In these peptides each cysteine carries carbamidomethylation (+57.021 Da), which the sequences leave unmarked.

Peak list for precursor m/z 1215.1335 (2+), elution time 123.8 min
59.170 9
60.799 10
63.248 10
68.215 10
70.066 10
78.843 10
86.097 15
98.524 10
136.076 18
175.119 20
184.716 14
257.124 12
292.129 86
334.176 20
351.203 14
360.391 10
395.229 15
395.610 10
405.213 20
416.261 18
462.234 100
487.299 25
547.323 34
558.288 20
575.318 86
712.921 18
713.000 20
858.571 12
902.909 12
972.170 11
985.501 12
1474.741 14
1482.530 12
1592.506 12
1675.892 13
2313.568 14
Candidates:
* AVYQIPTEDDIPSESLALALQR	0.90
Mods: none; Molecular formula: C107H173N27O37; Theoretical neutral mass: 2428.2486 Da; Intensity explained: 62%; From protein: ubiquitinyl hydrolase 1 (CNAG_05650, J9W030); Protein's organism: Cryptococcus neoformans; Measured neutral mass: 2428.252 Da; Order taken from the database: A1-Y3, P6-L18, L20-Q21
Assigned peaks: 70.066 is imm. P; 86.097 is imm. L/I; 136.076 is imm. Y; 175.119 is y1; 292.129 is int YQ; 334.176 is b3; 405.213 is int YQI; 416.261 is y3; 462.234 is b4; 487.299 is y4; 547.323 is a5; 558.288 is b5-NH3; 575.318 is b5

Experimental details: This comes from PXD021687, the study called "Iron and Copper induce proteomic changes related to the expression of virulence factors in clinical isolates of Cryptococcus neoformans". Species sampled: Cryptococcus neoformans VNI. Cells were broken by bead beating in lysis buffer and the cytoplasmic extract was cleaned on a concentrator gel. Proteins were reduced, alkylated and digested in-gel with trypsin. Label-free nanoLC-MS/MS was run on an EASY-nLC1000 with a Q Exactive HF. Sample details: strain: clinical isolate 2807 (VNI); material: cytoplasmic protein extract of yeast cells; medium: minimal medium. Digestion enzyme: trypsin. The mass spectrometer was Q Exactive HF.